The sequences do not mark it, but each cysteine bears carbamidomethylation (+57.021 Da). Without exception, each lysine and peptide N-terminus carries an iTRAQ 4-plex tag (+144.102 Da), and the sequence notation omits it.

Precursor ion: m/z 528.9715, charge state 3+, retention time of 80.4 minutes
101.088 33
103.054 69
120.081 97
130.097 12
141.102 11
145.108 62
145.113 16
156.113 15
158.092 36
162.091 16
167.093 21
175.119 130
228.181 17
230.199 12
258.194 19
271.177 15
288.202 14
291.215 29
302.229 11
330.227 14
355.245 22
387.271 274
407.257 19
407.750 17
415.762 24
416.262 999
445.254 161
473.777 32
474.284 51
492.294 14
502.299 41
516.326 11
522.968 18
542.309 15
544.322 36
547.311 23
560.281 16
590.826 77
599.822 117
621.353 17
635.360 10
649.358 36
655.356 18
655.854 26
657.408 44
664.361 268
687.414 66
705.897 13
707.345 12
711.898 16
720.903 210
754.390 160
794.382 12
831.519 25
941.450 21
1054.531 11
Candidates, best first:
#1 IFSFDGKDVLR, 99%
Mods: only the fixed ones | Formula: C68[13C]6H117N17[15N]2O19 | Mass error: +0.7 ppm | Share of listed intensity explained: 81% | Bonds covered: 9 of 10 | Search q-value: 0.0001 | From protein: Collagen alpha-1(XVIII) chain (COL18A1, P39060) | Residues: 1671-1681 | Organism: Homo sapiens | Precursor neutral mass: 1583.893 Da | Residues whose order the peaks leave open: G6-K7
Annotation: 120.081 -> immonium F; 145.108 -> tag ion; 158.092 -> y1-NH3; 175.119 -> y1; 230.199 -> a1; 258.194 -> b1; 271.177 -> y2-NH3; 288.202 -> y2; 302.229 -> int GK-CO; 330.227 -> int GK; 387.271 -> y3; 407.257 -> y6-H2O++; 407.750 -> y6-NH3++; 416.262 -> y6++; 445.254 -> int DGK; 473.777 -> y7++; 474.284 -> b3-H2O; 492.294 -> b3; 502.299 -> y4; 522.968 -> parent-H2O+++; 542.309 -> b7++; 544.322 -> int GKDV; 547.311 -> y8++; 560.281 -> int DGKD; 590.826 -> y9++; 599.822 -> b8++; 621.353 -> b4-H2O; 649.358 -> b9++; 655.356 -> y10-H2O++; 655.854 -> y10-H2O++ isotope; 664.361 -> y10++; 705.897 -> b10++; 754.390 -> b5; 831.519 -> y6

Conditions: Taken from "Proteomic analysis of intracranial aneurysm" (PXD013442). The sample derives from Homo sapiens. Experimental condition: material: brain vessel tissue; groups in itraq mix: control and three intracranial aneurysm subgroups (pooled). Protein digestion was performed with trypsin. Mass spectrometer LTQ Orbitrap, fragmentation HCD.